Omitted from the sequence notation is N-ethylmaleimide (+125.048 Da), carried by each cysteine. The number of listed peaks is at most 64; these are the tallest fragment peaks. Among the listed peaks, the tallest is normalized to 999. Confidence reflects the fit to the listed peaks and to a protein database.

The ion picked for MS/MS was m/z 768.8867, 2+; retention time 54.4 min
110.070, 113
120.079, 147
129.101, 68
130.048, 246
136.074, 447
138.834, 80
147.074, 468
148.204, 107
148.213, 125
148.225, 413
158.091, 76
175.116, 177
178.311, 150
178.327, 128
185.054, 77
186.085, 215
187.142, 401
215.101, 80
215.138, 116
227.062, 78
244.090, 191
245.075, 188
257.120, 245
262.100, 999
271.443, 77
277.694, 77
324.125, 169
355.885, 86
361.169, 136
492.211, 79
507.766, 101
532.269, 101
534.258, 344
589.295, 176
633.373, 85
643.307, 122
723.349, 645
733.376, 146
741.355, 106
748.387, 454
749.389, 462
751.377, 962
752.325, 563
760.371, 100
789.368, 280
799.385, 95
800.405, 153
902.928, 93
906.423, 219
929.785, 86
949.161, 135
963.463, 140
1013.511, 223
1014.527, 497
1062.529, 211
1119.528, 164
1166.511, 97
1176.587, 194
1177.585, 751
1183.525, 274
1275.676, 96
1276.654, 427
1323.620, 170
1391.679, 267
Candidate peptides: {"TLPIHADPPAYVDQ": "good, 85%"}
Mods: none | Elemental formula: C70H105N17O22 | Monoisotopic mass: 1535.7620 Da | Bonds covered: 7 of 13 | Residues whose order the peaks leave open: T1-L2, P3-A6, P8-A10
Matched peaks: 147.074 y1 +Q | 262.100 y2 +D | 361.169 y3 +V | 789.368 y7 | 215.138 b2 +TL | 633.373 b6 | 748.387 b7 +D | 1013.511 b10 +PPA | 1176.587 b11 +Y | 1275.676 b12 +V | 130.048 y1-NH3 | 244.090 y2-H2O | 245.075 y2-NH3 | 187.142 a2 | 760.371 p-NH3++ | 324.125 HAD internal | 534.258 PIHAD internal | 110.070 immonium H | 136.074 immonium Y

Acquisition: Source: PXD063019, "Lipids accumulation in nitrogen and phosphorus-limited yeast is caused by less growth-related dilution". Species in the dataset: Yarrowia lipolytica and Rhodotorula toruloides. Recorded for this sample: strain: IFO0880; material: cells; method: label-free data-dependent acquisition, Orbitrap Fusion Lumos. Peptides were generated by digestion with trypsin. The technique used to fragment the peptides was HCD.